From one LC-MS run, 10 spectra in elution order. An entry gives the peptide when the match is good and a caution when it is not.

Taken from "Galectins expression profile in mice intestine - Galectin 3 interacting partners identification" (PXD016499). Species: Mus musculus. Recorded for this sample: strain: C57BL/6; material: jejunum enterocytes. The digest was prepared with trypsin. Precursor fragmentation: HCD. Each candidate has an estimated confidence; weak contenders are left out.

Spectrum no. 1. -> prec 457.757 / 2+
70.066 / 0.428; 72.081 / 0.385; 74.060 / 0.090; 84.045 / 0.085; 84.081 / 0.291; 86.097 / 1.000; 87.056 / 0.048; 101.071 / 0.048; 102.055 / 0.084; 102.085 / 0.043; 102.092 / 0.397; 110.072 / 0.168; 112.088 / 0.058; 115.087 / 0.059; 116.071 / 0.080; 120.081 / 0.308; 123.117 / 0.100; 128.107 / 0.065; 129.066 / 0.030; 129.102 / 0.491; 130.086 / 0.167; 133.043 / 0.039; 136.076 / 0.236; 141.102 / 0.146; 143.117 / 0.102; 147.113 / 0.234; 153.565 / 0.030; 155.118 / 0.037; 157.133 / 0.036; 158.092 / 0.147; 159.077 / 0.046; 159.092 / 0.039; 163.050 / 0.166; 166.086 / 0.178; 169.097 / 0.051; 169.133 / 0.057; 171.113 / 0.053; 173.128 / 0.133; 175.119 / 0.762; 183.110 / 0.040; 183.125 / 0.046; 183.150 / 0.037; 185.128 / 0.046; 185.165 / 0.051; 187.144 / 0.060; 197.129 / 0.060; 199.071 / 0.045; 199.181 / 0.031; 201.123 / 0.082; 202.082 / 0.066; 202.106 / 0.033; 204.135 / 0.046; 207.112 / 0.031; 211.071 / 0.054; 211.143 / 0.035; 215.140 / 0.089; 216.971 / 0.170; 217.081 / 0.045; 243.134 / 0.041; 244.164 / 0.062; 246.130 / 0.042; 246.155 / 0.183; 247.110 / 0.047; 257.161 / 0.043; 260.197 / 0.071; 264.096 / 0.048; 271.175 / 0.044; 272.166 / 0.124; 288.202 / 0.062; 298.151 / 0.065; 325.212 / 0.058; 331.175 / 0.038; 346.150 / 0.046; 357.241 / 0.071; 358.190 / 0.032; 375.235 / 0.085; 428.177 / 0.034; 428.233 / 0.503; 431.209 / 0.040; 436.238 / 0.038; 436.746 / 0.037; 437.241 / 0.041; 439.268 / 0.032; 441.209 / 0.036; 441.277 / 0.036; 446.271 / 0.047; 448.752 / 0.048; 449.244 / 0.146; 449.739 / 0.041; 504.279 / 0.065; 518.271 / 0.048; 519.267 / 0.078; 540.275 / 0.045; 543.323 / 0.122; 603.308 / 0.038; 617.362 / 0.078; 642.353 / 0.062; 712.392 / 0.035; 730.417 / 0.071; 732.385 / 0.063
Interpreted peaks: y1 at 175.119 | y2 at 288.202 | y3 at 375.235 | y4 at 504.279 | y5 at 617.362 | y6 at 732.385 | b1 at 183.125 | b2 at 298.151 | b4 at 540.275 | y1-NH3 at 158.092 | y2-NH3 at 271.175 | y6-NH3++ at 358.190 | parent-H2O++ at 448.752 | parent-NH3++ at 449.244 | imm E-H2O at 84.045 | imm L/I at 86.097 | imm E at 102.055 | imm R-NH3 at 112.088
Sequences that fit:
#1 (+26)-RDLESLR, probability 80%
#2 another sequence or form, probability 20%

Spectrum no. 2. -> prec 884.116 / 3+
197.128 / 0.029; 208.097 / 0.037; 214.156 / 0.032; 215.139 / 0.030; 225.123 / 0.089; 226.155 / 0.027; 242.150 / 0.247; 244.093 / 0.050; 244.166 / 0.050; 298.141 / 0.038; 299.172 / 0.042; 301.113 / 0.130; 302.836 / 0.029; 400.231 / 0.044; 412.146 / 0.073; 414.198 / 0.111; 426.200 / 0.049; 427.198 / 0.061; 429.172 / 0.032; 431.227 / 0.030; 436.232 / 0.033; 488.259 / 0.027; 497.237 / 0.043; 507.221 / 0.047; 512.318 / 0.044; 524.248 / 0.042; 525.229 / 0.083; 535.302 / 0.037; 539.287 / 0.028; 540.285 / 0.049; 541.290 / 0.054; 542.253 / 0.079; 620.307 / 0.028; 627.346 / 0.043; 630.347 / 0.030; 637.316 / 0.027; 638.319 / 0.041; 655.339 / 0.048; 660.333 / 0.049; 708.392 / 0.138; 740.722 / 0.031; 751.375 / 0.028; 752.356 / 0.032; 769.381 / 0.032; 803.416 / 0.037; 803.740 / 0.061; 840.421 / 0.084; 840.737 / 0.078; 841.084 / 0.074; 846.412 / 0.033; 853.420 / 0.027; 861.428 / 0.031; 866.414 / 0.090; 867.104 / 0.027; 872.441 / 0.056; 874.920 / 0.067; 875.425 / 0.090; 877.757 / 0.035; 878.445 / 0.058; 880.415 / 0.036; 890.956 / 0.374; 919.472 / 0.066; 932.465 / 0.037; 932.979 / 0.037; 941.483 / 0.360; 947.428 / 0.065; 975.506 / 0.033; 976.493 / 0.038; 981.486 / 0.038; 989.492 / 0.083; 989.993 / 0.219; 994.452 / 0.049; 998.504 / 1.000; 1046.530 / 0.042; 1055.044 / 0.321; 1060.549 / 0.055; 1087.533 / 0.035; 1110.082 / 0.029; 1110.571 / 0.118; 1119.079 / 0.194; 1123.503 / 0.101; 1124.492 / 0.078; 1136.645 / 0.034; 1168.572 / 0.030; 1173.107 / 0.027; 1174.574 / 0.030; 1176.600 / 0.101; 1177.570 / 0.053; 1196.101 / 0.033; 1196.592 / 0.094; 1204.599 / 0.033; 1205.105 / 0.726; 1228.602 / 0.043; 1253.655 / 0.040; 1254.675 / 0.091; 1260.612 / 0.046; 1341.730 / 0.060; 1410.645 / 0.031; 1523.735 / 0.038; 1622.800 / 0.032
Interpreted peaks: y3 at 400.231 | y7 at 975.506 | y7++ at 488.259 | y11++ at 708.392 | y14++ at 890.956 | y15++ at 941.483 | y16++ at 998.504 | y17++ at 1055.044 | y18++ at 1119.079 | y19++ at 1176.600 | y20++ at 1205.105 | y20+++ at 803.740 | b2 at 242.150 | b3 at 299.172 | b4 at 414.198 | b5 at 542.253 | b6 at 655.339 | b7 at 769.381 | b20++ at 1174.574 | y8-NH3 at 1087.533 | y15-H2O++ at 932.465 | y15-NH3++ at 932.979 | y16-H2O++ at 989.492 | y16-NH3++ at 989.993 | y17-NH3++ at 1046.530 | y18-H2O++ at 1110.082 | y18-NH3++ at 1110.571 | y20-H2O++ at 1196.101 | y20-NH3++ at 1196.592 | y21-NH3++ at 1260.612 | b2-NH3 at 225.123 | b5-H2O at 524.248 | b5-NH3 at 525.229 | b6-NH3 at 638.319 | b7-H2O at 751.375 | b7-NH3 at 752.356 | a2 at 214.156 | a6 at 627.346 | parent-NH3+++ at 878.445 | int(DQ) at 244.093 | int(QGD) at 301.113 | int(QGDQ) at 429.172
Sequences that fit:
#1 LQGDQINTPH(ox)DVLVEYQQRPQR, probability 65%
#2 LQGDQINTP(ox)HDVLVEYQQRPQR, probability 10%
#3 another sequence or form, probability 25%
The peaks do not settle the modification site.

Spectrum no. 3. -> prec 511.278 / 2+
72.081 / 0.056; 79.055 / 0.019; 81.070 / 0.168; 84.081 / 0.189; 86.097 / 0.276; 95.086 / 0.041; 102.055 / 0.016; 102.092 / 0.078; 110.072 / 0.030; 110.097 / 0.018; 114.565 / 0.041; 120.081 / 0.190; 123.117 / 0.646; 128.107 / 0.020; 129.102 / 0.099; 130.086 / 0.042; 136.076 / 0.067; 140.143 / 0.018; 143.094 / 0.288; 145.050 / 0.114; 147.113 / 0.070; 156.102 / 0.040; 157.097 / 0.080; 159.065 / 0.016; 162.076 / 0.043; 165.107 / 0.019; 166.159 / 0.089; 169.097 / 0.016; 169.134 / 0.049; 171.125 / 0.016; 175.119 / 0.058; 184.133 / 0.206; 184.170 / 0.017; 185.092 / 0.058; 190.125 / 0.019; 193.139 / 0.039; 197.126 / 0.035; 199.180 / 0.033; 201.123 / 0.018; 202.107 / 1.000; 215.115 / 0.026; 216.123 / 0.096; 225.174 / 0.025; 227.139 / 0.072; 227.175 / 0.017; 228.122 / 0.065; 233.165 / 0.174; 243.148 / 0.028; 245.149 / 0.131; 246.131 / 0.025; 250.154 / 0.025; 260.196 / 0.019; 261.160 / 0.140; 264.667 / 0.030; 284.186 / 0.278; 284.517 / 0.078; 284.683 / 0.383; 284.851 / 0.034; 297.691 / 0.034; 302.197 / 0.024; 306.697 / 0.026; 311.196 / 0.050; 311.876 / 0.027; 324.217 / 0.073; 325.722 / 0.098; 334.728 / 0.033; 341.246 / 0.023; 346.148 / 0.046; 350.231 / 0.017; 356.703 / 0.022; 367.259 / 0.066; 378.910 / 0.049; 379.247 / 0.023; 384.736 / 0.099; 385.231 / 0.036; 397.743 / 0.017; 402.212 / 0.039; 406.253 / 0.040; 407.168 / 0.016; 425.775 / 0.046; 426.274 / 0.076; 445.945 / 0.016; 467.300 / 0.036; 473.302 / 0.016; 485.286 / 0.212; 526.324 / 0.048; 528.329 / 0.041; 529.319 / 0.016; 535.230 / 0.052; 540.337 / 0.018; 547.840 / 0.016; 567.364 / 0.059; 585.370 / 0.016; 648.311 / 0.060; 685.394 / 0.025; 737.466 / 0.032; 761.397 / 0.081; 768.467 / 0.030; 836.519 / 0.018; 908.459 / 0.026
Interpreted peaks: y1 at 175.119 | y4 at 535.230 | y5 at 648.311 | y6 at 761.397 | y7 at 908.459 | b2 at 261.160 | b2-H2O at 243.148 | a2 at 233.165 | imm L/I at 86.097 | imm F at 120.081
Sequences that fit:
#1 IFIIQ(deam)AC(cam)R, probability 50%
#2 LFIIQ(deam)AC(cam)R, probability 15%
#3 another sequence or form, probability 35%
Leucine and isoleucine cannot be told apart here.

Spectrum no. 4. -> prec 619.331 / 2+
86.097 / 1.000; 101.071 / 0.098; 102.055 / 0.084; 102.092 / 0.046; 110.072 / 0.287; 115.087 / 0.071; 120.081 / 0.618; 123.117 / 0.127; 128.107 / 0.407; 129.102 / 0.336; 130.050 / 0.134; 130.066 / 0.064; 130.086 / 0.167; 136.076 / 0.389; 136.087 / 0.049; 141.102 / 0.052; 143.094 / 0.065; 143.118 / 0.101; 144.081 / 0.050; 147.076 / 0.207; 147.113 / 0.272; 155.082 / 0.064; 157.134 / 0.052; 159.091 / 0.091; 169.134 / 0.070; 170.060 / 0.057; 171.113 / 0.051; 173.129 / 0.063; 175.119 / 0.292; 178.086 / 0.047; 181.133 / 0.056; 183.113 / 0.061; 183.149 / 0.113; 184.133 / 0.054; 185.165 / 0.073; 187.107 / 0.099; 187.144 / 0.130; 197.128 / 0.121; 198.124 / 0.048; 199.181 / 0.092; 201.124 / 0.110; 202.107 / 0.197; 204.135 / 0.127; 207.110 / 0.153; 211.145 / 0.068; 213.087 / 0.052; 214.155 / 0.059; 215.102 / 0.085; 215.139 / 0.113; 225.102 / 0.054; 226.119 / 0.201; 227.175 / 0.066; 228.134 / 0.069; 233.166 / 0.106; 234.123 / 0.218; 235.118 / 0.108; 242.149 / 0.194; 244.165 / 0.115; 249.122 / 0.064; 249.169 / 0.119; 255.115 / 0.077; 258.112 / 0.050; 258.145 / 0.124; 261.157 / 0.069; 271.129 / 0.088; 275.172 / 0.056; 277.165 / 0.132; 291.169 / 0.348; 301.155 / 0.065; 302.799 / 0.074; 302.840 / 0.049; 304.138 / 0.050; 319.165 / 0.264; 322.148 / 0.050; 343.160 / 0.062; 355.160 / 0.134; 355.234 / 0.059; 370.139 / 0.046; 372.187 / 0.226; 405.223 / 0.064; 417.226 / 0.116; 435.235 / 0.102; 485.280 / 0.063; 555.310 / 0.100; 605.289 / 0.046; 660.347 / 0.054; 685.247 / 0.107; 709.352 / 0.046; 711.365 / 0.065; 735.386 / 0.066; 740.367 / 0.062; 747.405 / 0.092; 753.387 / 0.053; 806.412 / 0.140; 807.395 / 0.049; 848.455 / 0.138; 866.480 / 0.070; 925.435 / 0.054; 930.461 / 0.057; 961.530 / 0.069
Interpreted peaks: y1 at 147.076 | y3 at 372.187 | y4 at 485.280 | y6 at 709.352 | y7 at 806.412 | b2 at 319.165 | b6 at 753.387 | b7 at 866.480 | y1-NH3 at 130.050 | y2-NH3 at 258.112 | y3-NH3 at 355.160 | b2-H2O at 301.155 | b6-H2O at 735.386 | b7-H2O at 848.455 | a1 at 128.107 | a2 at 291.169 | int(PHS-H2O) at 304.138 | int(PHS) at 322.148 | int(LPHS) at 435.235 | int(PHSLPQ) at 660.347 | imm L/I at 86.097 | imm Q at 101.071 | imm H at 110.072 | imm Y at 136.076
Sequences that fit:
#1 (ac)-IYLPHSLPQQ, probability 75%
#2 another sequence or form, probability 25%

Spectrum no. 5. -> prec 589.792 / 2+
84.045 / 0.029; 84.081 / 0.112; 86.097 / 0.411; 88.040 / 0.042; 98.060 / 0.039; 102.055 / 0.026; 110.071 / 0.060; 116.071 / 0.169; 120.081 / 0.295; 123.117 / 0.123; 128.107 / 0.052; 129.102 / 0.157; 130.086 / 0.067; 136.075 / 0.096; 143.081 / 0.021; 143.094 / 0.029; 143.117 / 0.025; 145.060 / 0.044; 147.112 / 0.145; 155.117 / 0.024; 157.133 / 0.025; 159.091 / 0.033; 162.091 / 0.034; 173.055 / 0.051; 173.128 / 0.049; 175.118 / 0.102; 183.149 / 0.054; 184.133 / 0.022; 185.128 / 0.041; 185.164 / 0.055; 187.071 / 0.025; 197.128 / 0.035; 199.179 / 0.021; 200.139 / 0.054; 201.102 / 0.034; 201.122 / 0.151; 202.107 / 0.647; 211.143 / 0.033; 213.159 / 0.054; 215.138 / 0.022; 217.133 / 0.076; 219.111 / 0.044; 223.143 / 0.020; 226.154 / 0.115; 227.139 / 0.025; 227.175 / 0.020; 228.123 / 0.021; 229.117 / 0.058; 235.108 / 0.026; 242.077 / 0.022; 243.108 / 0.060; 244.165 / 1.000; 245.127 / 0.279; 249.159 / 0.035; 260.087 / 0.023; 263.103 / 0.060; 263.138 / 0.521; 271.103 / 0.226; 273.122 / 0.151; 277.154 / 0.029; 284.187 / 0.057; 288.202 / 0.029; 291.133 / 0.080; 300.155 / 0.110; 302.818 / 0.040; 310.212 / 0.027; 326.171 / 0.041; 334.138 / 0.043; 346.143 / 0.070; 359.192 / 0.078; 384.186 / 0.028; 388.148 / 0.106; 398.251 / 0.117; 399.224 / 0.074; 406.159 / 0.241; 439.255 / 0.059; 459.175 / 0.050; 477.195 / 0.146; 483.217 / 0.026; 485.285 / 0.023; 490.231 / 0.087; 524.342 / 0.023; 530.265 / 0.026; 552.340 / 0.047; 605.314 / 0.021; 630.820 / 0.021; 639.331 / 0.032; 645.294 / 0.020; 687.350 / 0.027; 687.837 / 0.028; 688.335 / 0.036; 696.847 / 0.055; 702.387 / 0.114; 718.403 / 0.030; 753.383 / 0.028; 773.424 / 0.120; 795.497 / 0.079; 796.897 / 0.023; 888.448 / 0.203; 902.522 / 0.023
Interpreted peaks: y1 at 147.112 | y2 at 244.165 | y3 at 359.192 | y4 at 490.231 | y6 at 702.387 | y7 at 773.424 | y8 at 888.448 | b2 at 291.133 | b3 at 406.159 | b4 at 477.195 | y1-H2O at 129.102 | y1-NH3 at 130.086 | y2-H2O at 226.154 | y2-NH3 at 227.139 | b2-H2O at 273.122 | b3-H2O at 388.148 | a1 at 116.071 | a2 at 263.138 | int(AI-CO) at 157.133 | int(AI) at 185.128 | int(IV-CO) at 185.164 | int(DA) at 187.071 | int(IV) at 213.159 | int(FD-CO) at 235.108 | int(FD) at 263.103 | int(DAI) at 300.155 | int(FDA) at 334.138 | int(VMD) at 346.143 | int(DAIV) at 399.224 | imm K-NH3 at 84.081 | imm L/I at 86.097 | imm D at 88.040 | imm F at 120.081
Sequences that fit:
#1 (ac)-TFDAIVMDPK, probability 90%
Share of listed intensity explained: 56%; Backbone bonds with an ion: 7 of 9; Order not fixed by the main ion series: T1-F2, I5-V6

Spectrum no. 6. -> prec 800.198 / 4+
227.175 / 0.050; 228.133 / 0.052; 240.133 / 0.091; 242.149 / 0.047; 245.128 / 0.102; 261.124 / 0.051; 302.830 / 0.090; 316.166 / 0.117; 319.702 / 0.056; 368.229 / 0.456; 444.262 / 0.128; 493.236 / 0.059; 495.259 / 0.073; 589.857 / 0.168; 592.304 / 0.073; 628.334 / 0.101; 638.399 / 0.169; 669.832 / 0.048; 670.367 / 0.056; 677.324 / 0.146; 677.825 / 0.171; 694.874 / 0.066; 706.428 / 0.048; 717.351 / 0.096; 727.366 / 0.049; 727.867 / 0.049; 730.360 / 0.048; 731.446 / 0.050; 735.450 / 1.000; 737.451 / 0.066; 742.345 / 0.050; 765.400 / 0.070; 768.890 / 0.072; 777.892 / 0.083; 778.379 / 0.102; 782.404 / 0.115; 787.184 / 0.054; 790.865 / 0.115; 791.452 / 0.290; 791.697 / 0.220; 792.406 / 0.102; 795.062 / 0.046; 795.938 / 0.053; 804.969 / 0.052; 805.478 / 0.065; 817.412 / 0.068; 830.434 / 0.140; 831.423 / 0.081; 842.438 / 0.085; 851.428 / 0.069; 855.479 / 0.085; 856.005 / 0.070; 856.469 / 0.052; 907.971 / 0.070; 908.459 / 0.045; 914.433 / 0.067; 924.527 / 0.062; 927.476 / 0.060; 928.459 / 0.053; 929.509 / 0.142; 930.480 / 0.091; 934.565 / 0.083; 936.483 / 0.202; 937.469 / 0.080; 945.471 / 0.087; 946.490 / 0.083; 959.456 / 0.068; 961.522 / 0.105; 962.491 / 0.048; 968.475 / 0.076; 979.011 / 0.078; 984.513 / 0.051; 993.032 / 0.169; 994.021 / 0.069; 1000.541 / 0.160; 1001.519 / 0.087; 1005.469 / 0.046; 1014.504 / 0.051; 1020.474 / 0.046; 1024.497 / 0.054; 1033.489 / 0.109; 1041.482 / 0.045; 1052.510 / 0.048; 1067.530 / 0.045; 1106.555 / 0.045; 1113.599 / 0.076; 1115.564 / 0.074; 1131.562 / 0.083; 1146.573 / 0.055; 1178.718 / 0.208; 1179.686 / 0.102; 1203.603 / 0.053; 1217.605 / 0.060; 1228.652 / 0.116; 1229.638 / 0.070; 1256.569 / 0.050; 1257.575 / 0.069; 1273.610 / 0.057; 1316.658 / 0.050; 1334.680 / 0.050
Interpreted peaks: y6 at 638.399 | y6++ at 319.702 | y7 at 735.450 | y7++ at 368.229 | y9 at 934.565 | y11 at 1178.718 | y11++ at 589.857 | y14++ at 731.446 | b3-H2O at 240.133 | b18-NH3++ at 945.471 | b19-H2O++ at 1001.519 | parent-NH3++++ at 795.938 | int(PFA) at 316.166 | int(PFAK) at 444.262
Sequences that fit:
#1 GSLIHMKDLDVGVHSFLGIPFAKPPVGPLR, probability 60%
#2 another sequence or form, probability 40%

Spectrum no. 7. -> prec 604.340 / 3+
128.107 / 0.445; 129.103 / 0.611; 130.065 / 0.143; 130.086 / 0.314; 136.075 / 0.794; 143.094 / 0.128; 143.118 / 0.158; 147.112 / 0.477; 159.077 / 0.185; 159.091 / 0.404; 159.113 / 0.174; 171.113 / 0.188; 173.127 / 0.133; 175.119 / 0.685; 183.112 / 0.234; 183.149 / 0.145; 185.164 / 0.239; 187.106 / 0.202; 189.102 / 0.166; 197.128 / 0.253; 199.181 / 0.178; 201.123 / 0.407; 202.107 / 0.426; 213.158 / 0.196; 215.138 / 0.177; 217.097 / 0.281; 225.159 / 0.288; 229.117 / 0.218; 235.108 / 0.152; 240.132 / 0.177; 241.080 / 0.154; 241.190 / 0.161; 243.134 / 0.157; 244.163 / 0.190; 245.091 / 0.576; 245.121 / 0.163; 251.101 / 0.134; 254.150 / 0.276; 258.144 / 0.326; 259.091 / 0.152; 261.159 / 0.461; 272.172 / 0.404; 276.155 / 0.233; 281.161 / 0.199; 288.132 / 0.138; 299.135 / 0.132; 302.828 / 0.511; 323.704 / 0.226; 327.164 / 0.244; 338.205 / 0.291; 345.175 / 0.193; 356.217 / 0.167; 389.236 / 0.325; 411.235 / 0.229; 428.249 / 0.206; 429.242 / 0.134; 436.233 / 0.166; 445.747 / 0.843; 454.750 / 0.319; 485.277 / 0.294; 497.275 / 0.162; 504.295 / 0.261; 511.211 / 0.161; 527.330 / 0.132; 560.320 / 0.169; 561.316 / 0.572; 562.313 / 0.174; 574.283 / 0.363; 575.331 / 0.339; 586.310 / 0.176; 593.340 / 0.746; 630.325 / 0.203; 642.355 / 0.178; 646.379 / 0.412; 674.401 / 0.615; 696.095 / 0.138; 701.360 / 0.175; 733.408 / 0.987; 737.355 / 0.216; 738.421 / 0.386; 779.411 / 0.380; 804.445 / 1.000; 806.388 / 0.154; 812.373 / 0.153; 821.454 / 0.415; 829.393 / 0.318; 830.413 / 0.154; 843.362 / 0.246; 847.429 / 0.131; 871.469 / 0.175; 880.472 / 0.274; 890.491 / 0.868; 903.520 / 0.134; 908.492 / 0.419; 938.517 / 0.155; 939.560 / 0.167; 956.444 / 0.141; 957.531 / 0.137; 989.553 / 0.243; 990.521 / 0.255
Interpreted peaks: y1 at 147.112 | y2 at 276.155 | y3 at 389.236 | y5 at 575.331 | y6 at 646.379 | y7 at 733.408 | y8 at 804.445 | y9 at 903.520 | b2 at 254.150 | b4 at 504.295 | b5 at 561.316 | b5++ at 281.161 | b6 at 674.401 | b7 at 821.454 | b7++ at 411.235 | b8 at 908.492 | b8++ at 454.750 | y1-H2O at 129.103 | y1-NH3 at 130.086 | y2-H2O at 258.144 | b8-H2O at 890.491 | b8-H2O++ at 445.747 | b9-H2O at 989.553 | b9-NH3 at 990.521 | int(SVAS) at 345.175
Sequences that fit:
#1 (+26)-INIHGIFSVASASVIEK, probability 85%
#2 another sequence or form, probability 15%
Share of listed intensity explained: 37%; Backbone bonds with an ion: 13 of 16; Order not fixed by the main ion series: I1-N2, I3-H4, S13-V14

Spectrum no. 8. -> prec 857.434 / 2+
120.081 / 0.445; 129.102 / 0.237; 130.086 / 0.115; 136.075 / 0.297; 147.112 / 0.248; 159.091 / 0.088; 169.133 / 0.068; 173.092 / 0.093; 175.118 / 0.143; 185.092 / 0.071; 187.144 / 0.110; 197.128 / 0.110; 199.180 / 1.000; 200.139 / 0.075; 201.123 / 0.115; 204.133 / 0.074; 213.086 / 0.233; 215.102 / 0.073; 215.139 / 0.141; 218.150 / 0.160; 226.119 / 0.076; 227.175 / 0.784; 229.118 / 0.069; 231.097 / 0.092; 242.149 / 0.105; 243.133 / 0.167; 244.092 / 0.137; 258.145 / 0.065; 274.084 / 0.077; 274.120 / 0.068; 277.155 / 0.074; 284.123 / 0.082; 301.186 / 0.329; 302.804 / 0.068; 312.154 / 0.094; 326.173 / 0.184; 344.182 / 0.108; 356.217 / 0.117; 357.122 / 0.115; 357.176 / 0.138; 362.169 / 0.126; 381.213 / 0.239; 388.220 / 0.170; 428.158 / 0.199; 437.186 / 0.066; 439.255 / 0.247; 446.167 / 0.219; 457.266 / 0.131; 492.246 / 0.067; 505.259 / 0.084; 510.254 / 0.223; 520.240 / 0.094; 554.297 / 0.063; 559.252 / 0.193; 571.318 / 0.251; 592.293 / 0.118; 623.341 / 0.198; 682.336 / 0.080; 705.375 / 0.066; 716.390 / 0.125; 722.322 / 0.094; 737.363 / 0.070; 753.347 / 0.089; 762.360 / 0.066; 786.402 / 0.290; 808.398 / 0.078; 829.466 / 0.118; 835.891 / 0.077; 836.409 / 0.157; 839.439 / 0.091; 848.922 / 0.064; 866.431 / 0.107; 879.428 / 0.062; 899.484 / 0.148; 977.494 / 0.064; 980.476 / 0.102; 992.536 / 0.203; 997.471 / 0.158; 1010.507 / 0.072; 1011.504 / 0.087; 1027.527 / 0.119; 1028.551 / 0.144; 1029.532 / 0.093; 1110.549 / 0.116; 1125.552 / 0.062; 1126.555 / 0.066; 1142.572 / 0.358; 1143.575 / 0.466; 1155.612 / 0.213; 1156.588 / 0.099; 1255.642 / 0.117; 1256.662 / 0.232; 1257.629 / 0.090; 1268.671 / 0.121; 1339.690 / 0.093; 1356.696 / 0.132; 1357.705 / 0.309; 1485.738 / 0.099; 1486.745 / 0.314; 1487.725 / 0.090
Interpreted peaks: y1 at 147.112 | y2 at 204.133 | y3 at 301.186 | y4 at 388.220 | y7 at 716.390 | y8 at 829.466 | y9 at 992.536 | y10 at 1155.612 | y11 at 1268.671 | b2 at 274.084 | b4 at 446.167 | b5 at 559.252 | b6 at 722.322 | y1-H2O at 129.102 | y1-NH3 at 130.086 | b3-H2O at 357.122 | b4-H2O at 428.158 | parent-NH3++ at 848.922 | imm Y at 136.075
Sequences that fit:
#1 (ac)-AC(cam)TALYYLSQLSPGK, probability 90%
Share of listed intensity explained: 21%; Backbone bonds with an ion: 10 of 14; Order not fixed by the main ion series: A1-C2, T3-A4, S9-L11

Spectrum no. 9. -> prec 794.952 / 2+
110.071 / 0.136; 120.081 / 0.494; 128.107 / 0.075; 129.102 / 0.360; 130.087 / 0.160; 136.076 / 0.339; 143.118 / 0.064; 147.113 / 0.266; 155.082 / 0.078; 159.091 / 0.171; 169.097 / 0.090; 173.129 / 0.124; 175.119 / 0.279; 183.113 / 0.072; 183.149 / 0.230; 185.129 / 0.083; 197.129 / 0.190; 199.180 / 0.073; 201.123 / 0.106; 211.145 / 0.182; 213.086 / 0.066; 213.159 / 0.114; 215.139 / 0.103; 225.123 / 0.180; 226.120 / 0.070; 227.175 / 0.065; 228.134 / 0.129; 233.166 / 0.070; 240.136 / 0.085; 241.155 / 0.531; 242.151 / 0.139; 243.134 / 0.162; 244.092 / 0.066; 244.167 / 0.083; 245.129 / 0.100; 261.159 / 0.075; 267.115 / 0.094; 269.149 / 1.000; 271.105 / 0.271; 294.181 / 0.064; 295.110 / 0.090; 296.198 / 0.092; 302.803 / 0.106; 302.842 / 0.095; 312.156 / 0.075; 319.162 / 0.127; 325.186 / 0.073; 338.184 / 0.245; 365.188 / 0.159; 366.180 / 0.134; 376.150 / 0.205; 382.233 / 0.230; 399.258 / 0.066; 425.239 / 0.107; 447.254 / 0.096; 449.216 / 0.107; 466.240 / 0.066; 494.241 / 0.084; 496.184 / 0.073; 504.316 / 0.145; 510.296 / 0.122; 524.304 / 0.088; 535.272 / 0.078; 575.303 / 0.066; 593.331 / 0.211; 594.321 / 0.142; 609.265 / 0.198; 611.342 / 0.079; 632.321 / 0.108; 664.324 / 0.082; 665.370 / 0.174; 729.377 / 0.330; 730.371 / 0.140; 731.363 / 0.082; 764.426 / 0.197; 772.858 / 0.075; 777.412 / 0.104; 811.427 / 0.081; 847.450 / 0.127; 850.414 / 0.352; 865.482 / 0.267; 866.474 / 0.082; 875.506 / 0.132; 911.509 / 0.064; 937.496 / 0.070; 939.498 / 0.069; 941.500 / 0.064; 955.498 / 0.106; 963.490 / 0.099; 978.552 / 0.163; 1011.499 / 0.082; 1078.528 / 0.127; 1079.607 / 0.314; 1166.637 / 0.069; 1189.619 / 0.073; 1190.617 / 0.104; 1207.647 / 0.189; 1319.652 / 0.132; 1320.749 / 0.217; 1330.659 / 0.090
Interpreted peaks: y1 at 147.113 | y3 at 319.162 | y4 at 447.254 | y5 at 594.321 | y7 at 764.426 | y8 at 865.482 | y9 at 978.552 | y10 at 1079.607 | y11 at 1207.647 | y12 at 1320.749 | b2 at 269.149 | b3 at 382.233 | b4 at 510.296 | b5 at 611.342 | y1-H2O at 129.102 | y1-NH3 at 130.087 | b5-H2O at 593.331 | a2 at 241.155 | imm F at 120.081
Sequences that fit:
#1 (+26)-IEIQTLTGLFKGDK, probability 85%
#2 another sequence or form, probability 15%
Share of listed intensity explained: 35%; Backbone bonds with an ion: 10 of 13; Order not fixed by the main ion series: I1-E2, G8-L9, G12-D13

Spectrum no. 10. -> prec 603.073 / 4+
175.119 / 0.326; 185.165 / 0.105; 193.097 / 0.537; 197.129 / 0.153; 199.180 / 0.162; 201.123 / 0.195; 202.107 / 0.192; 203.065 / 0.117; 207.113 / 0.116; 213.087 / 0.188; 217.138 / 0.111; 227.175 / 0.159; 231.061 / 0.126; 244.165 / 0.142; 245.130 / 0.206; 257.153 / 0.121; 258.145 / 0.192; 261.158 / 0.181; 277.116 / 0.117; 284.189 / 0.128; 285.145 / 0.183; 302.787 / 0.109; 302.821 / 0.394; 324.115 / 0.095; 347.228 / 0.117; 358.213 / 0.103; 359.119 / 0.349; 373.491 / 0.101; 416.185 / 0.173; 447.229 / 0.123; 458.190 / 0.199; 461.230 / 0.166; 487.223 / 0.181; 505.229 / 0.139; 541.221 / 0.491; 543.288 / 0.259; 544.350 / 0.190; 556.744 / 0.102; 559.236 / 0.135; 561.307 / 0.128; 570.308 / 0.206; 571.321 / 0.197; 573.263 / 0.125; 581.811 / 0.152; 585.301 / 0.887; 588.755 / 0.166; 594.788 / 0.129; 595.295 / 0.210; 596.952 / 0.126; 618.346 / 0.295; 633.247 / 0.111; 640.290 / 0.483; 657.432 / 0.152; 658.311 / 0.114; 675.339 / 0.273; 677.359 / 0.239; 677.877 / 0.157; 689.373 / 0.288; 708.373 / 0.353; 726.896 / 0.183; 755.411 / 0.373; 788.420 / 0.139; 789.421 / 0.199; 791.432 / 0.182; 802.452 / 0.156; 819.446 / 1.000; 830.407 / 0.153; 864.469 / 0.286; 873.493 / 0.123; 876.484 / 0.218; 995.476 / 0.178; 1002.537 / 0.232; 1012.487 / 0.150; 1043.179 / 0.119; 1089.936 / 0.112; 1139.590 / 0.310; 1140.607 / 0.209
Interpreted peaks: y3 at 347.228 | y6 at 618.346 | y7 at 689.373 | y8 at 802.452 | y9 at 873.493 | y10 at 1002.537 | y11 at 1139.590 | y11++ at 570.308 | y14++ at 726.896 | y15++ at 755.411 | y17++ at 819.446 | b2 at 231.061 | b3 at 359.119 | b4 at 458.190 | b5 at 559.236 | b6 at 658.311 | y11-H2O++ at 561.307 | b5-H2O at 541.221 | b6-H2O at 640.290 | a2 at 203.065 | int(GVT) at 258.145
Sequences that fit:
#1 DDQVTVIGAGVTLHEALAAAESLK via the M+1 peak, probability 99%
Share of listed intensity explained: 34%; Backbone bonds with an ion: 15 of 23; Order not fixed by the main ion series: G8-A9, V11-L13, A19-E21, S22-K24